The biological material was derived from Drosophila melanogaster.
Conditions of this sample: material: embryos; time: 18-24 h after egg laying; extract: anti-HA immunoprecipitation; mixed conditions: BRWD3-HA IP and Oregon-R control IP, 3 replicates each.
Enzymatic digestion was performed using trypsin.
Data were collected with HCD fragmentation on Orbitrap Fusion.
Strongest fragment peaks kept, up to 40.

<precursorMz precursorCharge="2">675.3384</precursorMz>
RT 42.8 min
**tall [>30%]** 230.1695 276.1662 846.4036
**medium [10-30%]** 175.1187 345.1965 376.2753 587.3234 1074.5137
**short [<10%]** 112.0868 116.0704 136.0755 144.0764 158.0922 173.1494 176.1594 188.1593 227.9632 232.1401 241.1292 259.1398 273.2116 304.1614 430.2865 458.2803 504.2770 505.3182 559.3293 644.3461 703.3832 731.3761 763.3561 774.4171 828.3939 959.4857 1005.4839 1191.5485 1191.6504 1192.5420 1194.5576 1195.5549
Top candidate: [TMT6plex]-DIEGSDIDTR [0.99]
Modified residues: a TMT 6/10/11-plex tag on the N-terminus; Chemical formula: C52[13C]4H93N14[15N]O23; Precursor mass error: -3.8 ppm; From protein: Exportin-2 (Cse1, Q9XZU1); Protein's organism: Drosophila melanogaster
Labelled peaks: 112.0868 (Imm-R-NH3); 158.0922 (y_1-NH3); 175.1187 (y_1); 230.1695 (cleaved tag); 259.1398 (y_2-NH3); 276.1662 (y_2); 345.1965 (b_1); 430.2865 (a_2); 458.2803 (b_2); 504.2770 (y_4); 559.3293 (a_3); 587.3234 (b_3); 644.3461 (b_4); 703.3832 (a_5); 731.3761 (b_5); 763.3561 (y_7); 828.3939 (b_6-H2O); 846.4036 (b_6); 959.4857 (b_7); 1005.4839 (y_9); 1074.5137 (b_8)